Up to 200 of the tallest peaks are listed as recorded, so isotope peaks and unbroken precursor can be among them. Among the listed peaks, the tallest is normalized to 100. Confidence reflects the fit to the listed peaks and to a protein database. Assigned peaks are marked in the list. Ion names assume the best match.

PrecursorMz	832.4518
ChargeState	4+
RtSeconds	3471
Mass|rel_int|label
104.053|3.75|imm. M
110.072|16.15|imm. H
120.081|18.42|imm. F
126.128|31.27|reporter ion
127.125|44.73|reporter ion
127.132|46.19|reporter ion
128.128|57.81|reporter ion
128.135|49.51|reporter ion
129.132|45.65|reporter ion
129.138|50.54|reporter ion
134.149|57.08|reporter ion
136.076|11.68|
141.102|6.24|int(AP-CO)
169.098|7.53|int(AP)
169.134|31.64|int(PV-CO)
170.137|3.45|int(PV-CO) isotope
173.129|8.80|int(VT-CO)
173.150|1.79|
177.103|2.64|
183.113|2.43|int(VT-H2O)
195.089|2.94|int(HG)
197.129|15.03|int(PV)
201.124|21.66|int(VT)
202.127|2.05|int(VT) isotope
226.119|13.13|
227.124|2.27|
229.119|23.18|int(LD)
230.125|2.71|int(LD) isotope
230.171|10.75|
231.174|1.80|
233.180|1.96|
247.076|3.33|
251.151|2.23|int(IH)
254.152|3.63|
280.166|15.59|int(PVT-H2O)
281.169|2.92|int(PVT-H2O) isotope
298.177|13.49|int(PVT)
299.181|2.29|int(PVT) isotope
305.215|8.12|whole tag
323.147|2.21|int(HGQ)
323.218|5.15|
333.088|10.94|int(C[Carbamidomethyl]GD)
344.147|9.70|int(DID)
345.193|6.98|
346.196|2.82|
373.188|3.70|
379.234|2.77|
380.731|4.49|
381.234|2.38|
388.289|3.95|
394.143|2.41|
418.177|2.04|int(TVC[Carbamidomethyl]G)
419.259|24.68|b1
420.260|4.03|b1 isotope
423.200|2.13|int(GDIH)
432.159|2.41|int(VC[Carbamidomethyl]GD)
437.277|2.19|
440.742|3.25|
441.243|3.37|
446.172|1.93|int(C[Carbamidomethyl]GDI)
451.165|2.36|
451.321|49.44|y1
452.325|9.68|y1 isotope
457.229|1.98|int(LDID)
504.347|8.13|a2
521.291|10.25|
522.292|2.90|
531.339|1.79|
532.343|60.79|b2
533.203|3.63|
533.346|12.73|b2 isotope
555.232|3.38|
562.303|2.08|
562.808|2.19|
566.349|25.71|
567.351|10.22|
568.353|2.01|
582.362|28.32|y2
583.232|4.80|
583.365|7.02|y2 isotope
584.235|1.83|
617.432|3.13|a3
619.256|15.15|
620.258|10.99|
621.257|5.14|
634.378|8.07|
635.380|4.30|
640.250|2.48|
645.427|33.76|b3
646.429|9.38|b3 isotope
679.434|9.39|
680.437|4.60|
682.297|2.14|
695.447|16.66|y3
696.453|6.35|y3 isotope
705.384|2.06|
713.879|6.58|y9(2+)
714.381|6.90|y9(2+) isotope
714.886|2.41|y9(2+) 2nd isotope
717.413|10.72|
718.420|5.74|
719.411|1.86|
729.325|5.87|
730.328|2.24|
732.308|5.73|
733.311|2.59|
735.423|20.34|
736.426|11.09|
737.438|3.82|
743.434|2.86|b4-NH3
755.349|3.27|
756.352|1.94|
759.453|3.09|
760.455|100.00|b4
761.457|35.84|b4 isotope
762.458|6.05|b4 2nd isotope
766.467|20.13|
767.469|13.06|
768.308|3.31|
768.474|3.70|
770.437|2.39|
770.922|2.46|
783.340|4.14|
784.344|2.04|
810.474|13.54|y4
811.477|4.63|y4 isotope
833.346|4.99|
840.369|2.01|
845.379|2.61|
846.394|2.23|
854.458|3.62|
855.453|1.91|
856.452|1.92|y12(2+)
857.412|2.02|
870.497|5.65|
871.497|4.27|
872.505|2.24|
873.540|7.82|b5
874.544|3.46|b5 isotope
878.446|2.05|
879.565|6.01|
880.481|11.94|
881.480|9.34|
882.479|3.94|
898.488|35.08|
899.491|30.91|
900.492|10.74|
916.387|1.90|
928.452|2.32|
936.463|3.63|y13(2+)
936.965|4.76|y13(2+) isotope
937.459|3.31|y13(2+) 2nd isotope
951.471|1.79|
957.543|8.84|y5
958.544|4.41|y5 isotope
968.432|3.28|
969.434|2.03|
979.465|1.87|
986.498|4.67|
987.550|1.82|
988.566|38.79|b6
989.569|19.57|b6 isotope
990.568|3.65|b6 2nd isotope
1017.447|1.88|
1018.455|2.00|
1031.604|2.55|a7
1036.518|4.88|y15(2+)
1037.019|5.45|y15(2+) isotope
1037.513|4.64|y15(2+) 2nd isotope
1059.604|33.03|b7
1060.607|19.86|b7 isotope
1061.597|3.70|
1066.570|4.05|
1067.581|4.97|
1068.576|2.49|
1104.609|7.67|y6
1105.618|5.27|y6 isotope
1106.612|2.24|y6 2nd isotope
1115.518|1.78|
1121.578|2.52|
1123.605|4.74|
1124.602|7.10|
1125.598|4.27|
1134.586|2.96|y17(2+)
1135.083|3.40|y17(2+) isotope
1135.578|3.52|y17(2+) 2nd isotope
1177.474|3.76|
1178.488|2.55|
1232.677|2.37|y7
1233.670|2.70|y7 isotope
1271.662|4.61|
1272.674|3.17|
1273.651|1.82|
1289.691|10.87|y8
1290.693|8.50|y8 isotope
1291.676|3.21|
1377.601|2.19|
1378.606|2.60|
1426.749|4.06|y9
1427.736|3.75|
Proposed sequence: [TMTpro]-NLLDIDAPVTVC[Carbamidomethyl]GDIHGQFFDLMK[TMTpro] (prob. 90%)
Molecular formula: C137[13C]14H238N32[15N]4O43S2; Theoretical neutral mass: 3325.7336 Da; Precursor error: +13.4 ppm; Cleavages seen: 19 of 23; Taxon: Mus musculus; Stretches of unproven order: P8-V9, T10-V11, G13-I15
Further peaks fit a co-eluting peptide: [TMTpro]-TDITYPAGFMDVISIDK[TMTpro] (3+, m/z 832.12): b2 at 521.291; y2 at 566.349; b3 at 634.378; y3 at 679.434; b4 at 735.423; y4 at 766.467; b5 at 898.488; b8 at 1123.605

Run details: The sample material stems from Mus musculus. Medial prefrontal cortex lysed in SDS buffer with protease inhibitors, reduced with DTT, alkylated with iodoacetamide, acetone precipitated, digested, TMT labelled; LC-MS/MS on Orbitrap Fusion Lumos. The protein sample was treated with trypsin for digestion. MS/MS acquired on Orbitrap Fusion Lumos.